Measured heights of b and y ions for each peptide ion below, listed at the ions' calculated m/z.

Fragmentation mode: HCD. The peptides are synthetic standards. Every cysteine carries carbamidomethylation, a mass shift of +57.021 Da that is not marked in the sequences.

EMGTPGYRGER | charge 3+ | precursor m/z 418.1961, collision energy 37
(175.119,29) y(1); (181.095,1) y(3)++; (259.146,1) y(4)++
(261.090,1) b(2); (304.162,1) y(2); (340.677,4) y(5)++
(361.183,11) y(3); (369.188,20) y(6)++; (417.714,100) y(7)++
(468.238,4) y(8)++; (496.749,33) y(9)++; (562.269,4) y(10)++
(680.347,1) y(5); (737.369,2) y(6); (834.422,3) y(7)

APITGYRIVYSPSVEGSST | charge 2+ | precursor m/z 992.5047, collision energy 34
(120.066,18) y(1); (169.097,96) b(2); (207.098,25) y(2)
(282.181,40) b(3); (486.287,10) b(9)++; (611.335,19) b(11)++
(703.377,27) b(13)++; (759.415,26) b(7); (763.347,20) y(8)
(872.499,23) b(8); (971.567,58) b(9); (1134.631,66) b(10)
(1221.663,100) b(11); (1381.696,12) y(13); (1405.747,31) b(13)
(1504.816,27) b(14); (1633.858,20) b(15); (1702.828,20) y(16)

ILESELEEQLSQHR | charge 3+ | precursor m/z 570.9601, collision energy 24
(156.593,1) y(2)++; (175.119,1) y(1); (227.175,21) b(2)
(264.138,1) y(4)++; (312.178,2) y(2); (320.680,1) y(5)++
(356.218,2) b(3); (384.709,1) y(6)++; (440.236,1) y(3)
(443.250,1) b(4); (449.230,1) y(7)++; (513.752,2) y(8)++
(527.268,5) y(4); (570.294,4) y(9)++; (572.293,1) b(5)
(634.815,3) y(10)++; (640.353,2) y(5); (678.331,23) y(11)++
(685.377,1) b(6); (742.852,100) y(12)++; (768.411,2) y(6)
(799.394,33) y(13)++; (814.419,1) b(7); (897.454,2) y(7)
(943.462,1) b(8); (1026.496,1) y(8); (1071.520,1) b(9)
(1139.580,1) y(9); (1268.623,1) y(10); (1355.655,1) y(11)

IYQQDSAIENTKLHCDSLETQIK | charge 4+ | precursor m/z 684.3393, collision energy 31
(147.113,57) y(1); (260.197,24) y(2); (277.155,66) b(2)
(405.213,13) b(3); (489.303,34) y(4); (547.263,16) y(9)++
(605.968,15) y(15)+++; (615.793,37) y(10)++; (618.346,22) y(5)
(643.663,19) y(16)+++; (672.335,16) y(11)++; (696.344,38) b(12)++
(696.353,38) y(18)+++; (734.695,38) y(19)+++; (777.381,35) y(20)+++
(786.906,25) y(13)++; (806.368,23) b(7); (818.462,22) y(7)
(843.928,97) y(14)++; (863.415,32) b(22)+++; (874.422,43) y(22)+++
(908.449,100) y(15)++; (964.991,60) y(16)++; (1000.510,40) y(17)++
(1044.026,36) y(18)++; (1093.519,25) y(9); (1101.539,67) y(19)++
(1165.568,27) y(20)++; (1230.578,19) y(10)

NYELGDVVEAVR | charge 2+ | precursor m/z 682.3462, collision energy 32
(175.119,12) y(1); (274.187,3) y(2); (278.114,60) b(2)
(345.224,11) y(3); (407.156,59) b(3); (474.267,13) y(4)
(479.272,1) y(9)++; (520.240,2) b(4); (573.336,22) y(5)
(577.262,1) b(5); (625.325,1) y(11)++; (672.404,33) y(6)
(692.289,1) b(6); (787.431,15) y(7); (791.357,1) b(7)
(844.452,100) y(8); (957.536,78) y(9); (1086.579,62) y(10)

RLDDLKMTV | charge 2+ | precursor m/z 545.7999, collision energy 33
(118.086,30) y(1); (219.134,84) y(2); (270.192,26) b(2)
(385.219,20) b(3); (436.737,34) b(7)++; (487.260,36) b(8)++
(500.246,93) b(4); (613.330,73) b(5); (741.425,100) b(6)
(872.466,27) b(7)

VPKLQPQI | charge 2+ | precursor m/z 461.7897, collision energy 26
(132.102,13) y(1); (197.128,10) b(2); (260.160,5) y(2)
(283.687,1) b(5)++; (325.223,5) b(3); (332.213,9) b(6)++
(357.213,64) y(3); (396.242,38) b(7)++; (412.255,100) y(7)++
(438.307,6) b(4); (485.272,2) y(4); (566.366,54) b(5)
(598.356,1) y(5); (663.419,6) b(6); (726.451,24) y(6)
(791.477,22) b(7); (823.504,73) y(7)

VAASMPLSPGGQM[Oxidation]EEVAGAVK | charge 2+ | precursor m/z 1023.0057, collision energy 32
(147.113,29) y(1); (171.113,30) b(2); (242.150,20) b(3)
(246.181,12) y(2); (329.182,22) b(4); (374.240,16) y(4)
(445.277,24) y(5); (460.222,18) b(5); (544.345,11) y(6)
(644.814,51) y(13)++; (673.388,9) y(7); (688.330,39) y(14)++
(757.391,8) b(8); (793.398,44) y(16)++; (802.430,18) y(8)
(1077.525,8) y(10); (1134.546,11) y(11); (1191.567,13) y(12)
(1288.620,100) y(13); (1375.652,34) y(14); (1488.736,11) y(15)
(1585.789,48) y(16)

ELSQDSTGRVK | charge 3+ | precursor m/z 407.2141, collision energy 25
(147.113,4) y(1); (230.156,2) y(4)++; (243.134,3) b(2)
(246.181,1) y(2); (280.679,4) y(5)++; (324.195,12) y(6)++
(381.709,37) y(7)++; (445.738,15) y(8)++; (459.304,11) y(4)
(489.254,100) y(9)++; (545.796,4) y(10)++; (560.352,9) y(5)
(647.383,11) y(6); (762.410,19) y(7)

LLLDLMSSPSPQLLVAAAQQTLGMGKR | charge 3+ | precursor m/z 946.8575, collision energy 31
(175.119,11) y(1); (227.175,52) b(2); (340.259,11) b(3)
(360.235,9) y(3); (455.286,52) b(4); (491.276,2) y(4)
(548.297,11) y(5); (568.370,12) b(5); (616.332,3) y(12)++
(661.381,3) y(6); (699.411,11) b(6); (722.409,2) y(14)++
(762.429,8) y(7); (786.443,5) b(7); (873.475,7) b(8)
(890.488,9) y(8); (891.506,40) y(17)++; (935.022,7) y(18)++
(983.549,100) y(19)++; (1018.546,17) y(9); (1027.065,50) y(20)++
(1070.581,87) y(21)++; (1089.583,21) y(10); (1136.101,56) y(22)++
(1160.620,18) y(11); (1192.643,16) y(23)++; (1231.658,34) y(12)
(1250.156,15) y(24)++; (1282.671,3) b(12); (1306.699,11) y(25)++
(1330.726,19) y(13); (1332.727,7) b(26)++; (1443.810,10) y(14)

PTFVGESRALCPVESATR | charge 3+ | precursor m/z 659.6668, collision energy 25
(175.119,10) y(1); (199.108,34) b(2); (346.176,19) b(3)
(380.203,11) y(7)++; (434.236,7) y(4); (445.245,17) b(4)
(460.219,6) y(8)++; (502.266,9) b(5); (563.278,5) y(5)
(609.800,24) b(11)++; (631.309,13) b(6); (673.846,21) y(12)++
(738.367,19) y(13)++; (759.400,28) y(7); (766.878,100) y(14)++
(772.382,7) b(14)++; (816.412,58) y(15)++; (874.442,11) b(8)
(889.946,89) y(16)++; (919.430,10) y(8); (940.470,47) y(17)++
(945.479,14) b(9)

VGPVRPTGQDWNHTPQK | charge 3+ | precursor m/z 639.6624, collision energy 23
(147.113,64) y(1); (157.097,12) b(2); (362.690,11) y(6)++
(372.224,48) y(3); (455.730,47) y(7)++; (473.272,13) y(4)
(610.331,15) y(5); (722.858,35) b(13)++; (724.374,31) y(6)
(773.381,81) b(14)++; (880.945,81) y(15)++; (885.937,81) b(16)++
(909.456,100) y(16)++; (910.453,53) y(7); (1007.527,36) b(10)